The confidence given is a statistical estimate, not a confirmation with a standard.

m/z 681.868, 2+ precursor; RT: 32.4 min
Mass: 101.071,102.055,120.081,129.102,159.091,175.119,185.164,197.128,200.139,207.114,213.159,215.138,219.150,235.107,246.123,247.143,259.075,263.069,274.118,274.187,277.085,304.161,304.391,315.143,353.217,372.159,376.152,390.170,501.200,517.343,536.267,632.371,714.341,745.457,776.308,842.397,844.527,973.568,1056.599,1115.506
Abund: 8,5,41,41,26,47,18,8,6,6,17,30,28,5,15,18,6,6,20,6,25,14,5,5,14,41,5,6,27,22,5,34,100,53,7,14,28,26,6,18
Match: ELM[+15.9949]EVIDTLKR (0.98)
Modified residues: oxidation on M3
Calculated mass: 1361.7225 Da
Intensity explained: 41%
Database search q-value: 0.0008
Precursor neutral mass: 1361.721 Da
Residues whose order the peaks leave open: E1-M3, T8-K10
Labelled peaks:
745.457: y6
175.119: y1
372.159: b3-H2O
632.371: y5
215.138: a2
844.527: y7
501.200: b4-H2O
973.568: y8
517.343: y4
1056.599: y9-CH4SO
390.170: b3
376.152: M[+15.9949]EV internal
102.055: a1

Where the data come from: The sample was taken from Prorocentrum donghaiense. Recorded for this sample: material: cells (field phytoplankton); setting: coastal sea, dinoflagellate bloom area; extract: tryptic peptides, high-pH reversed-phase fraction. The sample was digested using trypsin. These are HCD spectra acquired on Q Exactive HF.